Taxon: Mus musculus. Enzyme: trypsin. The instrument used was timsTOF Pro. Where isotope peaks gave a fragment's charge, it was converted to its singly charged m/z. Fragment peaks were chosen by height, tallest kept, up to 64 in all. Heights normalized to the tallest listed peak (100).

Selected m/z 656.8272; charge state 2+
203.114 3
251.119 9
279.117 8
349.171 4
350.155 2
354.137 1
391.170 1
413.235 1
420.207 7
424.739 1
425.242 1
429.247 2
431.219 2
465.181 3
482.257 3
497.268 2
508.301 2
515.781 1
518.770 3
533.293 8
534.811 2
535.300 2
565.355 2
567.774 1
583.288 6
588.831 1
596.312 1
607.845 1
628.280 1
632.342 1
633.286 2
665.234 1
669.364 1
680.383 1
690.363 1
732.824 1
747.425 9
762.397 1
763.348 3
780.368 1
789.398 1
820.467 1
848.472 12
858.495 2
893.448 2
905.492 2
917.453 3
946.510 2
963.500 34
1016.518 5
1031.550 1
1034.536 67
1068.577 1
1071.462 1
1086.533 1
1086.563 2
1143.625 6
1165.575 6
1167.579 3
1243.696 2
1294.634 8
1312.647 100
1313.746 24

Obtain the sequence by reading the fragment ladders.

The precursor at m/z 656.8272, charge 2+, has a neutral mass of 1311.640 Da.

y series, read from the C-terminus, beginning at water plus a proton (19.018):
y(n) 349.171: +330.153 = a gap, not read here
y(n) 420.207: +71.036 = A
y(n) 533.293: +113.086 = L/I
y(n) 747.425: +214.132 = a gap consistent with L/I + T
y(n) 848.472: +101.047 = T
y(n) 963.500: +115.028 = D
y(n) 1034.536: +71.036 = A
y(n) 1165.575: +131.039 = M
Remainder from the last y ion to MH+: 147.07 = F

b ladder, read from the N-terminal end, beginning with a proton (1.007):
b2 279.117: +278.110 = a gap consistent with D + Y, or F + M
b3 350.155: +71.038 = A
b4 465.181: +115.026 = D
b(n) 780.368: +315.187 = a gap, not read here
b(n) 893.448: +113.080 = L/I

Sequence with mass gaps: FMADT<214.132>LA<330.153>. I and L are not distinguished.

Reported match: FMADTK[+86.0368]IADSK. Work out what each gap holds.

- K[+86.0368]: calculated 214.132, observed 214.132
- DSK: calculated 330.154, observed 330.153
Whole peptide: calculated 1311.638 Da, measured 1311.640.

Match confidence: probable
Annotation: 349.171 [y3+], 420.207 [y4+], 533.293 [y5+], 747.425 [y6+], 848.472 [y7+], 424.739 [y7++], 963.500 [y8+], 482.257 [y8++], 1034.536 [y9+], 1165.575 [y10+], 583.288 [y10++], 279.117 [b2+], 350.155 [b3+], 465.181 [b4+], 780.368 [b6+], 893.448 [b7+], 1016.518 [y9-H2O+], 251.119 [a2+], 1312.647 [precursor+], 425.242 [y7++ isotope]